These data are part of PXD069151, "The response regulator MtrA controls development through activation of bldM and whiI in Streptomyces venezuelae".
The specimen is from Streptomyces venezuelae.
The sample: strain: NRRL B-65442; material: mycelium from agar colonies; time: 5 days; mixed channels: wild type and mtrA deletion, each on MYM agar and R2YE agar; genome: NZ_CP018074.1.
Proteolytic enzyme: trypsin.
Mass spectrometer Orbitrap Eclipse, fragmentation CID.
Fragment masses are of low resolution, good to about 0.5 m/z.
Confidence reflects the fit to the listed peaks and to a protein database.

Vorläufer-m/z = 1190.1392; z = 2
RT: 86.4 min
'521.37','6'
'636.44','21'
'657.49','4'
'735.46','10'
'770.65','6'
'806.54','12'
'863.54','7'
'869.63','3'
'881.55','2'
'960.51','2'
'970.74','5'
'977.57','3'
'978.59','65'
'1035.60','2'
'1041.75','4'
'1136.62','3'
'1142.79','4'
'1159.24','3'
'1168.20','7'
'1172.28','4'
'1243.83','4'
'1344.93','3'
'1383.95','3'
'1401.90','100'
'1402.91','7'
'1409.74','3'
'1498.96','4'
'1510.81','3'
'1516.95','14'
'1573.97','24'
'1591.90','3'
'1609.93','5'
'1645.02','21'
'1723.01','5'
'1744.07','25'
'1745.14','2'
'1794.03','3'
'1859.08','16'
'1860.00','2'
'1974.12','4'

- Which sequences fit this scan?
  {"[TMTpro]-TDDVAGDGTTTATVLAQALVR": "confident"}

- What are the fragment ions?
  657.49  y6
770.65  y7
869.63  y8
970.74  y9
1041.75  y10
1142.79  y11
1243.83  y12
1344.93  y13
1401.90  y14
1516.95  y15
1573.97  y16
1645.02  y17
1744.07  y18
1859.08  y19
1974.12  y20
521.37  b2
636.44  b3
735.46  b4
806.54  b5
863.54  b6
978.59  b7
1035.60  b8
1136.62  b9
1409.74  b12
1510.81  b13
1609.93  b14
1723.01  b15
1794.03  b16
1383.95  y14-H2O
1498.96  y15-H2O
960.51  b7-H2O
1591.90  b14-H2O
1402.91  y14 13C
1745.14  y18 13C
1860.00  y19 13C

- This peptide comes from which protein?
  Chaperonin GroEL (groL, A0A5P2AT64), residues 80 to 100.

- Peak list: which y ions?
  y6, y7, y8, y9, y10, y11, y12, y13, y14, y15, y16, y17, y18, y19 and y20.

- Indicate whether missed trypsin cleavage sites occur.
  Missed sites: 0.